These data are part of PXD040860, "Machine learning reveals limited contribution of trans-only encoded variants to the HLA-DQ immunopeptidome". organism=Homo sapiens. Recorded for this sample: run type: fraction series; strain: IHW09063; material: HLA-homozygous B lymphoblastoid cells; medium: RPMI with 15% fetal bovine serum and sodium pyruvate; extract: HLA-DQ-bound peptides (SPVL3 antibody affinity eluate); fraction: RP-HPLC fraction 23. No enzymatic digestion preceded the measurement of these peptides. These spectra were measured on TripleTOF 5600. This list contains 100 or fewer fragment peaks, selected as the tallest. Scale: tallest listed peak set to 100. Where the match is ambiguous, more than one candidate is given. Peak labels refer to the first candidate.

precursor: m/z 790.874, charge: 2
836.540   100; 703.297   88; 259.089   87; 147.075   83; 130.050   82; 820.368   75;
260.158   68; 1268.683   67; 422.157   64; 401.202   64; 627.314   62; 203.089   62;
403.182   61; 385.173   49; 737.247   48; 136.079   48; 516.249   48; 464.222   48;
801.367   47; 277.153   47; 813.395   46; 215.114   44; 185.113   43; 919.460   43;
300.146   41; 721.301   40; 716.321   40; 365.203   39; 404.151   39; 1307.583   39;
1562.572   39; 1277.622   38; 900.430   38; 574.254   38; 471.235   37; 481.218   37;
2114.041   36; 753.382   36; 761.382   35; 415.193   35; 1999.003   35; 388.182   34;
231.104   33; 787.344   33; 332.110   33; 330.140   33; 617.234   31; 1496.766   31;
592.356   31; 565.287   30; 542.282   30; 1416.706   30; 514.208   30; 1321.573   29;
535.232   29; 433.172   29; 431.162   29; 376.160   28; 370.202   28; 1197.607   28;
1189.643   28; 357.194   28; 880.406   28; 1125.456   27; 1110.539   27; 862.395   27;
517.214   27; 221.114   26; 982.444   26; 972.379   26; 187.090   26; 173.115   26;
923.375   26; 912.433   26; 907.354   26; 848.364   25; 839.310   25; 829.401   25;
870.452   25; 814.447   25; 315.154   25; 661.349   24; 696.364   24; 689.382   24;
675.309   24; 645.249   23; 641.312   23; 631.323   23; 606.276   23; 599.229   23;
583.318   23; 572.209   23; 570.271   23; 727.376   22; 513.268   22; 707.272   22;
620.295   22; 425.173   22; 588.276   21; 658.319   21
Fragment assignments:
147.075 → y1
260.158 → y2
761.382 → y7
259.089 → b2
422.157 → b3
535.232 → b4
606.276 → b5
721.301 → b6
820.368 → b7
919.460 → b8
1321.573 → b12
130.050 → y1-NH3
404.151 → b3-H2O
517.214 → b4-H2O
588.276 → b5-H2O
703.297 → b6-H2O
231.104 → a2
332.110 → internal DSE
401.202 → internal VVDS
Proposed peptide: EEYLADVVDSEALQ
Confidence: 0.99
Modified residues: none
Elemental formula: C68H105N15O28
Monoisotopic mass: 1579.7253 Da
Organism: Homo sapiens
Order taken from the database: D9-A12